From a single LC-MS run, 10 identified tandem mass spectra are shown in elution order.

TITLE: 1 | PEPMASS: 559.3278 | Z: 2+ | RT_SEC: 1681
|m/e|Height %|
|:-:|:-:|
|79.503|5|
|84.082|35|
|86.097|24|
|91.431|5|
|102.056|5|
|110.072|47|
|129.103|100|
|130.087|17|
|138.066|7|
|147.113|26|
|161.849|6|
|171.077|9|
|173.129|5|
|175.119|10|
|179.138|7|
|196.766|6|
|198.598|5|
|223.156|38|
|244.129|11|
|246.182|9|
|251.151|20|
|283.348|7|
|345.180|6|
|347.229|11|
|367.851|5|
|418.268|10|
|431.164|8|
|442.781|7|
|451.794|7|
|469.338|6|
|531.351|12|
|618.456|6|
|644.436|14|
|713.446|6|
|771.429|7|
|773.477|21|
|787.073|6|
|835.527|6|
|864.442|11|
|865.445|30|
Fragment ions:
m/z 84.082: immonium K-NH3
m/z 86.097: immonium L/I
m/z 102.056: immonium E
m/z 129.103: y1-H2O+
m/z 130.087: y1-NH3+
m/z 147.113: y1+
m/z 246.182: y2+
m/z 345.180: b3+
m/z 347.229: y3+
m/z 418.268: y4+
m/z 442.781: y8-NH3++
m/z 531.351: y5+
m/z 644.436: y6+
m/z 771.429: b7+
m/z 773.477: y7+
ID: TDKELIATVK
Probability: 99%
Formula: C49H88N12O17
Calculated monoisotopic mass: 1116.6390 Da
Precursor error: +1.8 ppm
Intensity explained: 52%
Taxon: Dicentrarchus labrax
Neutral mass: 1116.641 Da

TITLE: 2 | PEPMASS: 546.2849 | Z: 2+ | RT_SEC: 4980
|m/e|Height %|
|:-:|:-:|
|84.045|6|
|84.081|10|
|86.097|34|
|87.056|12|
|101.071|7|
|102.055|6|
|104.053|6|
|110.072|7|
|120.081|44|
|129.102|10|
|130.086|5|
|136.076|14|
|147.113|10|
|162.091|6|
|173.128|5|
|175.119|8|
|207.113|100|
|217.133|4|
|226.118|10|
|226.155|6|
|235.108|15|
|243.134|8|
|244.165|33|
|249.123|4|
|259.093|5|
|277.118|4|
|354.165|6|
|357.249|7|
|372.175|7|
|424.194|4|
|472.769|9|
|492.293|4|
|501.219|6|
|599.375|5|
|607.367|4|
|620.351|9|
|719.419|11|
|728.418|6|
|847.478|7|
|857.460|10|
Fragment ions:
m/z 84.045: immonium E-H2O
m/z 84.081: immonium K-NH3
m/z 86.097: immonium L/I
m/z 102.055: immonium E
m/z 120.081: immonium F
m/z 129.102: y1-H2O+
m/z 130.086: y1-NH3+
m/z 147.113: y1+
m/z 207.113: a2+
m/z 226.155: y2-H2O+
m/z 235.108: b2+
m/z 243.134: int EL
m/z 244.165: y2+
m/z 249.123: int FE-CO
m/z 259.093: int EE
m/z 277.118: int FE
m/z 354.165: int EEL-H2O
m/z 357.249: y3+
m/z 372.175: int EEL
m/z 501.219: int EELE
m/z 599.375: y5+
m/z 728.418: y6+
m/z 857.460: y7+
ID: SFEELELPK
Probability: 99%
Formula: C50H78N10O17
Calculated monoisotopic mass: 1090.5546 Da
Precursor error: +0.6 ppm
Intensity explained: 73%
Taxon: Dicentrarchus labrax
Neutral mass: 1090.555 Da

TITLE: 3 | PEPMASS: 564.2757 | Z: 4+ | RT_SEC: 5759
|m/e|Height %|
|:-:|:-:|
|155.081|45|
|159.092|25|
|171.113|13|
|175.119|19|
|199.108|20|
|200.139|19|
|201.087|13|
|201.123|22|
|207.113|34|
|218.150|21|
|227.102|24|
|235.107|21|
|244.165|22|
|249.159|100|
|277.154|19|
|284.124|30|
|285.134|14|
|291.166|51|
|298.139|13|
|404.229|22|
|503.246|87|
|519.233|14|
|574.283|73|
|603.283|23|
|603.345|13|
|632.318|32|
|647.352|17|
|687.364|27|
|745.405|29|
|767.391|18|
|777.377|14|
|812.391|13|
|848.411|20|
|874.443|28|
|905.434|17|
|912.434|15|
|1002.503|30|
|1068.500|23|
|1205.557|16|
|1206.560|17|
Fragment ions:
m/z 159.092: immonium W
m/z 200.139: y2-H2O+
m/z 201.123: y2-NH3+
m/z 218.150: y2+
m/z 249.159: a2+
m/z 277.154: b2+
m/z 284.124: int GPE
m/z 298.139: int PEA
m/z 404.229: y3+
m/z 603.283: y9++
m/z 647.352: y5+
m/z 812.391: y13++
m/z 905.434: y7+
m/z 912.434: y15++
m/z 1068.500: y8+
m/z 1205.557: y9+
m/z 1206.560: y9+ isotope
ID: YLGPEAASFIHYEEKDWAK
Probability: 99%
Formula: C106H148N24O31
Calculated monoisotopic mass: 2253.0742 Da
Precursor error: -0.2 ppm
Intensity explained: 38%
Neutral mass: 2253.074 Da

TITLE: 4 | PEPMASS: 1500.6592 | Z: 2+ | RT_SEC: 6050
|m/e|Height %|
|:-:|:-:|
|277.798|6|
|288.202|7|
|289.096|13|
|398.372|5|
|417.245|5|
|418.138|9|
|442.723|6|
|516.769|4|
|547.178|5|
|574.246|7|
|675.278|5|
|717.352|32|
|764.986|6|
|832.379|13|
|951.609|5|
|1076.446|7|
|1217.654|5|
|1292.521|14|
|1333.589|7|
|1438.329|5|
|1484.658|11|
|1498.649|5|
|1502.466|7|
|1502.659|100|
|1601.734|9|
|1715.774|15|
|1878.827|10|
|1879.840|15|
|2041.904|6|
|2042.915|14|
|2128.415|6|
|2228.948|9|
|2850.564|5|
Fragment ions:
m/z 288.202: y2+
m/z 289.096: int C[Carbamidomethyl]Q
m/z 417.245: y3+
m/z 418.138: int C[Carbamidomethyl]QE
m/z 547.178: int C[Carbamidomethyl]QEE
m/z 717.352: y6+
m/z 832.379: y7+
m/z 1076.446: y9+
m/z 1292.521: y11+
m/z 1484.658: y13-H2O+
m/z 1498.649: b12+
m/z 1502.659: y13+
m/z 1601.734: y14+
m/z 1715.774: y15+
m/z 1878.827: y16+
m/z 1879.840: y16+ isotope
m/z 2041.904: y17+
ID: LLC[Carbamidomethyl]QEEGEYYNVPISEEDDGNEELR
Probability: 90%
Formula: C126H190N32O51S
Calculated monoisotopic mass: 2999.2978 Da
Precursor error: +2.0 ppm
Intensity explained: 73%
Taxon: Dicentrarchus labrax
Neutral mass: 2999.304 Da

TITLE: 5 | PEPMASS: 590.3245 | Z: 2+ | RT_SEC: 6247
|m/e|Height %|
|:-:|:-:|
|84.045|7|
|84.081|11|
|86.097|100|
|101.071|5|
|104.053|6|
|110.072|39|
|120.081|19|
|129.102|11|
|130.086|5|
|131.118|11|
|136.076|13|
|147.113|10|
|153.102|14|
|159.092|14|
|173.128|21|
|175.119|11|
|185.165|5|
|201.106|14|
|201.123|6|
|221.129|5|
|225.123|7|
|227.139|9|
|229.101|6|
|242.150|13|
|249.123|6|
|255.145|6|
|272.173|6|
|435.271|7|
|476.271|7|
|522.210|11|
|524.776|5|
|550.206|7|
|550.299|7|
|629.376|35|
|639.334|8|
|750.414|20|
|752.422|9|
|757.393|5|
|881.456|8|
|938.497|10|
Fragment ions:
m/z 84.045: immonium E-H2O
m/z 84.081: immonium K-NH3
m/z 86.097: immonium L/I
m/z 101.071: immonium Q
m/z 129.102: y1-H2O+
m/z 130.086: y1-NH3+
m/z 136.076: immonium Y
m/z 147.113: y1+
m/z 159.092: immonium W
m/z 225.123: b2-NH3+
m/z 242.150: b2+
m/z 476.271: y4+
m/z 524.776: y8-H2O++
m/z 639.334: y5+
m/z 752.422: y6+
m/z 938.497: y7+
ID: IQWLYSLEK
Probability: 99%
Formula: C57H86N12O15
Calculated monoisotopic mass: 1178.6336 Da
Precursor error: +0.8 ppm
Intensity explained: 46%
Taxon: Dicentrarchus labrax
Neutral mass: 1178.634 Da

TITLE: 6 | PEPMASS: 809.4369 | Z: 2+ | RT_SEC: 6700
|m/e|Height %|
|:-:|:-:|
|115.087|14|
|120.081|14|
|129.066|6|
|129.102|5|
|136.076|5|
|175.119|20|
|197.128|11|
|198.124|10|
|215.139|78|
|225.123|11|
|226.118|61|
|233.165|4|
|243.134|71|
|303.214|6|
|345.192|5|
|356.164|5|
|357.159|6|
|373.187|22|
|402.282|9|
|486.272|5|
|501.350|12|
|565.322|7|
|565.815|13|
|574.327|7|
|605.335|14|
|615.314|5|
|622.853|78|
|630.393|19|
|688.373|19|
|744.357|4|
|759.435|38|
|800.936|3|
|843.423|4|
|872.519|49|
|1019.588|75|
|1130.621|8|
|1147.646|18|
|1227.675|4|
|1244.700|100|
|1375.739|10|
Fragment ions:
m/z 120.081: immonium F
m/z 175.119: y1+
m/z 198.124: int PQ-CO
m/z 215.139: a2+
m/z 225.123: b2-H2O+
m/z 226.118: int PQ
m/z 243.134: b2+
m/z 303.214: y2+
m/z 356.164: b3-H2O+
m/z 357.159: int MPQ
m/z 373.187: int PQF
m/z 402.282: y3+
m/z 486.272: int PQFL
m/z 501.350: y4+
m/z 565.322: y9-H2O++
m/z 565.815: y9-NH3++
m/z 574.327: y9++
m/z 615.314: int PQFLE
m/z 622.853: y10++
m/z 630.393: y5+
m/z 688.373: y11++
m/z 744.357: int PQFLEE
m/z 759.435: y6+
m/z 872.519: y7+
m/z 1019.588: y8+
m/z 1130.621: y9-NH3+
m/z 1147.646: y9+
m/z 1227.675: y10-NH3+
m/z 1244.700: y10+
m/z 1375.739: y11+
ID: EIMPQFLEEVVKR
Probability: 99%
Formula: C73H120N18O21S
Calculated monoisotopic mass: 1616.8596 Da
Precursor error: -0.2 ppm
Intensity explained: 92%
Taxon: Dicentrarchus labrax
Neutral mass: 1616.859 Da

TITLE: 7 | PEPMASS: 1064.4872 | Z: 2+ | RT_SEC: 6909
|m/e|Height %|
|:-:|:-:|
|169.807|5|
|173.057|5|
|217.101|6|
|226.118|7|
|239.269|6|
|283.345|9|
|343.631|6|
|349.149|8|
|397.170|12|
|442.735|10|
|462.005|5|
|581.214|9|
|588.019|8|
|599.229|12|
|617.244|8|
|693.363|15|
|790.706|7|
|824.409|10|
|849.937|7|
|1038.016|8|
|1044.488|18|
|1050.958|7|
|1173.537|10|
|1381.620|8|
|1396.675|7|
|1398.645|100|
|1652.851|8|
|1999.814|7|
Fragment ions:
m/z 173.057: int GD
m/z 226.118: int PQ
m/z 397.170: b4-H2O+
m/z 599.229: b6-H2O+
m/z 617.244: b6+
m/z 693.363: y7+
m/z 824.409: y8+
m/z 1044.488: y10+
m/z 1173.537: y11+
m/z 1381.620: y13-NH3+
m/z 1398.645: y13+
ID: ELGDDSLPQEGYMGFSVGAR
Probability: 90%
Formula: C91H138N24O33S
Calculated monoisotopic mass: 2126.9579 Da
Precursor error: +0.9 ppm
Intensity explained: 62%
Neutral mass: 2126.960 Da

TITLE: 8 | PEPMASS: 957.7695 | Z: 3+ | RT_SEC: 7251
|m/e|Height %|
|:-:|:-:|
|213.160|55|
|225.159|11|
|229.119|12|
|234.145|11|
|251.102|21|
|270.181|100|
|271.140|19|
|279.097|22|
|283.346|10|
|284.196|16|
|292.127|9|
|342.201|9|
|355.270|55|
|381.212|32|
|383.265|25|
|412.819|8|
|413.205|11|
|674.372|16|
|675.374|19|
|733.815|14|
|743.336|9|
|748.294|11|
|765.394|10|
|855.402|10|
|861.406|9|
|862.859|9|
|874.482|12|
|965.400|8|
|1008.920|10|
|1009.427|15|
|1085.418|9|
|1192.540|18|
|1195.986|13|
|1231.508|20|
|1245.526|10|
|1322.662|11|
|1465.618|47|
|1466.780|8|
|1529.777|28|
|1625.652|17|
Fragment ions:
m/z 213.160: b2+
m/z 229.119: int VE
m/z 234.145: y2+
m/z 270.181: b3+
m/z 284.196: int LGI
m/z 292.127: int SGF
m/z 342.201: int IVE
m/z 355.270: a4+
m/z 381.212: y3+
m/z 383.265: b4+
m/z 855.402: y7+
m/z 862.859: y14++
m/z 1231.508: y10+
m/z 1465.618: y12+
m/z 1625.652: y13+
ID: VLGIVENMSGFVC[Carbamidomethyl]PHC[Carbamidomethyl]SEC[Carbamidomethyl]SNIFSK
Probability: 90%
Formula: C122H191N33O39S4
Calculated monoisotopic mass: 2870.2860 Da
Precursor error: +0.2 ppm
Intensity explained: 56%
Taxon: Dicentrarchus labrax
Neutral mass: 2870.287 Da

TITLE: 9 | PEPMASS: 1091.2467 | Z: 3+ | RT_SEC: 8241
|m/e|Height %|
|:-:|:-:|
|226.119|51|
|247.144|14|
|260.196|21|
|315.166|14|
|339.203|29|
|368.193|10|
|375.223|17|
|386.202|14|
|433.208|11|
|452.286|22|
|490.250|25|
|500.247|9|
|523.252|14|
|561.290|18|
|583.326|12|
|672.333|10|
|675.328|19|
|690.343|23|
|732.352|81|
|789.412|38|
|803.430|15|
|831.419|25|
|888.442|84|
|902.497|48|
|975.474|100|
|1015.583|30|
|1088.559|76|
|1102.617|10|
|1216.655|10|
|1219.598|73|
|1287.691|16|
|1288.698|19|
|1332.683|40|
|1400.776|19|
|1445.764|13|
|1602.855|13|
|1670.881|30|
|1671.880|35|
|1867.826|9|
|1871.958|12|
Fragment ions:
m/z 226.119: int PQ
m/z 247.144: b2+
m/z 260.196: y2+
m/z 315.166: int ADK
m/z 339.203: int PQL
m/z 375.223: y3+
m/z 386.202: b7-H2O++
m/z 433.208: b4+
m/z 452.286: int PQLL
m/z 490.250: y4+
m/z 561.290: y5+
m/z 583.326: int PQLLM
m/z 672.333: b6-H2O+
m/z 675.328: y6+
m/z 690.343: b6+
m/z 732.352: y7+
m/z 789.412: b7+
m/z 831.419: y8+
m/z 888.442: y9+
m/z 902.497: b8+
m/z 975.474: y10+
m/z 1015.583: b9+
m/z 1088.559: y11+
m/z 1102.617: b10+
m/z 1216.655: b12+
m/z 1219.598: y12+
m/z 1287.691: b13+
m/z 1288.698: b13+ isotope
m/z 1332.683: y13+
m/z 1400.776: b14+
m/z 1445.764: y14+
m/z 1670.881: y16+
m/z 1671.880: y16+ isotope
m/z 1871.958: y18+
ID: VFADKEVILSGGAINSPQLLMLSGVGNADDLK
Probability: 99%
Formula: C144H239N37O47S
Calculated monoisotopic mass: 3270.7170 Da
Precursor error: +0.4 ppm
Intensity explained: 94%
Taxon: Dicentrarchus labrax
Neutral mass: 3270.718 Da

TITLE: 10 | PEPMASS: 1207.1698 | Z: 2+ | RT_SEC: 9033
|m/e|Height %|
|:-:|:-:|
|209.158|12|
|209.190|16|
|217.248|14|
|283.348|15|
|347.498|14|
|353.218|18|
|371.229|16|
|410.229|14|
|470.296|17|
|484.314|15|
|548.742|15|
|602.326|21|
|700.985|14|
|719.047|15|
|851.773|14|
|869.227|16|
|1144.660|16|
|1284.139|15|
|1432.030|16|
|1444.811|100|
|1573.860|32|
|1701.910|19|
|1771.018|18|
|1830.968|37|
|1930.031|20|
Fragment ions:
m/z 353.218: b4-H2O+
m/z 371.229: b4+
m/z 484.314: b5+
m/z 602.326: y5+
m/z 1444.811: y13+
m/z 1573.860: y14+
m/z 1701.910: y15+
m/z 1830.968: y16+
m/z 1930.031: y17+
ID: SLIGIVEQEPVLFATTIAENIR
Probability: 90%
Formula: C109H181N27O34
Calculated monoisotopic mass: 2412.3264 Da
Precursor error: -0.6 ppm
Intensity explained: 54%
Neutral mass: 2412.325 Da

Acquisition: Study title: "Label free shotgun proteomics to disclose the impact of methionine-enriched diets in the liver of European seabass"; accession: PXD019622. Species: Dicentrarchus labrax. Proteolysis: trypsin. The experiment used Q Exactive as its mass spectrometer.